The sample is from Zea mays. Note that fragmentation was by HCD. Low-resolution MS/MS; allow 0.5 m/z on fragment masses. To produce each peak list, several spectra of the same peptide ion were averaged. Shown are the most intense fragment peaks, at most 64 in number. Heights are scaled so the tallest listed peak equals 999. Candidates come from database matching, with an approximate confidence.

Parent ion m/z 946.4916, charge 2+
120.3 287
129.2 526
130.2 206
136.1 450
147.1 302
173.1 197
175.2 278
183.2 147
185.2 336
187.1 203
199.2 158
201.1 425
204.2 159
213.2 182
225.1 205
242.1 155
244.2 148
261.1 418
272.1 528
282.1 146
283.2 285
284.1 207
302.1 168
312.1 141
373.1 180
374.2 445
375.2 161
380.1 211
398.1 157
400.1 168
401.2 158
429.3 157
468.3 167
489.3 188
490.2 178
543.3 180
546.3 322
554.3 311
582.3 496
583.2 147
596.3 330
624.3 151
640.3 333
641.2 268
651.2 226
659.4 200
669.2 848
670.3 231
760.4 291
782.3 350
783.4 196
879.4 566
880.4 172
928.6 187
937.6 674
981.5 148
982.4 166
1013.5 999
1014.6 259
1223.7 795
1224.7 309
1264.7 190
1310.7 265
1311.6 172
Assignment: SLEDHSPLPGVTLGDIGGK, probability 0.99
Formula: C82H134N22O29
Calculated mass: 1890.9687 Da
Order not shown by the fragments: S1-L2, D4-H5, P7-L8, P9-V11
Fragment ions: 147.1 is y1, 173.1 is a2, 183.2 is b2-H2O, 187.1 is y2-NH3, 201.1 is b2, 204.2 is y2, 244.2 is y3-NH3, 261.1 is y3, 302.1 is a3, 312.1 is b3-H2O, 374.2 is y4, 375.2 is y4 M+1, 489.3 is y5, 546.3 is y6, 554.3 is a5, 582.3 is b5, 583.2 is b5 M+1, 651.2 is b6-H2O, 659.4 is y7, 669.2 is b6, 670.3 is b6 M+1, 760.4 is y8, 782.3 is y16^2, 879.4 is b8, 880.4 is b8 M+1, 937.6 is precursor-H2O^2, 1013.5 is y11, 1014.6 is y11 M+1, 1223.7 is y13, 1224.7 is y13 M+1, 1310.7 is y14, 1311.6 is y14 M+1